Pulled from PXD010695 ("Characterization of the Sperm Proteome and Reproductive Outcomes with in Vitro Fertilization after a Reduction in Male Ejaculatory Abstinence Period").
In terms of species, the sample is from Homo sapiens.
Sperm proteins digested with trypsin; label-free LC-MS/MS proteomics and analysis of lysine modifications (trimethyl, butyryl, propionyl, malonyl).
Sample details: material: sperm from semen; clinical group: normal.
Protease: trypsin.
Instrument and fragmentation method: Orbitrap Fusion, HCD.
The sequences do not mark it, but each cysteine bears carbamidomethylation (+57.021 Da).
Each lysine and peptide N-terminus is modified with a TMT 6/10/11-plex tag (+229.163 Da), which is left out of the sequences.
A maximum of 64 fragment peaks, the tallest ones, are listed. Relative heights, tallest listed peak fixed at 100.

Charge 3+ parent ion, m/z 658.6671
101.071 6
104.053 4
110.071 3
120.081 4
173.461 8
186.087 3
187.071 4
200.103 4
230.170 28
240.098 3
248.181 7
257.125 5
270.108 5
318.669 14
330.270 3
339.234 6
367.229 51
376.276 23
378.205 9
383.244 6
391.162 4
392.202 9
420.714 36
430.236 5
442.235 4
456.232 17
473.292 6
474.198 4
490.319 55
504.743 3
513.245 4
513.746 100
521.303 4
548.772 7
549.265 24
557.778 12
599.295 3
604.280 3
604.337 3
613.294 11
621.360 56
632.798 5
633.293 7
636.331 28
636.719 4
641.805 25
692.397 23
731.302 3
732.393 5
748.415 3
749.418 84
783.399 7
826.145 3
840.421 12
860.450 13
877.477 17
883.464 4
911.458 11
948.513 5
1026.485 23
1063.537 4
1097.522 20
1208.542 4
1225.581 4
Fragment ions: 376.276 = y1, 490.319 = y2, 621.360 = y3, 692.397 = y4, 749.418 = y5, 877.477 = y6, 948.513 = y7, 1063.537 = y8, 367.229 = b1, 521.303 = b3, 636.331 = b4, 318.669 = b4^2, 783.399 = b5, 392.202 = b5^2, 840.421 = b6, 420.714 = b6^2, 911.458 = b7, 456.232 = b7^2, 1026.485 = b8, 513.746 = b8^2, 1097.522 = b9, 549.265 = b9^2, 1225.581 = b10, 613.294 = b10^2, 641.805 = b11^2, 473.292 = y2-NH3, 604.337 = y3-NH3, 732.393 = y5-NH3, 860.450 = y6-NH3, 504.743 = b8-H2O^2, 632.798 = b11-H2O^2, 633.293 = b11-NH3^2, 339.234 = a1, 883.464 = a7, 186.087 = internal QG, 187.071 = internal AD, 200.103 = internal AQ, 257.125 = internal AQG, 270.108 = internal PGD, 391.162 = internal DFGA, 474.198 = internal PGDFG, 101.071 = immonium Q, 104.053 = immonium M, 110.071 = immonium H, 120.081 = immonium F, 230.170 = whole tag
Assignment: HPGDFGADAQGAMNK
Posterior probability: 0.99
PTMs: only the fixed ones; Calculated mass: 1972.9831 Da; Matched intensity: 90%; Cleavages seen: 13 of 14; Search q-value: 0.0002; Source protein: Myoglobin (MB, P02144); Location: 120-134